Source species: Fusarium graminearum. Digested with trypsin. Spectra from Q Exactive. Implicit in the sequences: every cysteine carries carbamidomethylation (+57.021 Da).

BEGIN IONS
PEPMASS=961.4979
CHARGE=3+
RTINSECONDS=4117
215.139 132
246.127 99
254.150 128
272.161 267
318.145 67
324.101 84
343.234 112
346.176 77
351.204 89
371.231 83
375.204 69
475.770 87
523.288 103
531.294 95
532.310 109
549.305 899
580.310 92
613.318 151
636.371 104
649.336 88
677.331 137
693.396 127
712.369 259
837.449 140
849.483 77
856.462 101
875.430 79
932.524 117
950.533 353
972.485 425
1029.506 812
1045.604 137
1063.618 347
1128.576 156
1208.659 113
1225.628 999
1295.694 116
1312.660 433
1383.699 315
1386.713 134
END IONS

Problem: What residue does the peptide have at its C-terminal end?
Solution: K, lysine.

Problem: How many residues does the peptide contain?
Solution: Number of residues: 28.

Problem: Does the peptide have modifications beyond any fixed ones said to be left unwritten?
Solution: No, none to report.

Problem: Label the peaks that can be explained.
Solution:
b2 215.139
b3-H2O 254.150
b3 272.161
int(GPY) 318.145
int(YC) 324.101
a4 343.234
y3 351.204
b4 371.231
int(PPGSAL) 523.288
y5-H2O 531.294
y5 549.305
y11²⁺ 613.318
int(PVGPYY) 677.331
y6 712.369
b10 837.449
y7 875.430
b11-H2O 932.524
b11 950.533
y8 972.485
y9 1029.506
b12-H2O 1045.604
b12 1063.618
y10 1128.576
y11 1225.628
y12 1312.660
y13 1383.699
b14 1386.713

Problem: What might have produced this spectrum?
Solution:
- TLGVGPPGSALLYCIASPVGPYYPTGFK (almost certain, 99%)

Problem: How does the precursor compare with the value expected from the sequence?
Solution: theoretical_mz=961.4981; error=-0.2 ppm.

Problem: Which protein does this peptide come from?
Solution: Branched-chain-amino-acid aminotransferase (FUG_LOCUS187972, A0A2H3FCL3, Gibberella zeae), residues 190 to 217.

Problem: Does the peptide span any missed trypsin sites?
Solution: There are none.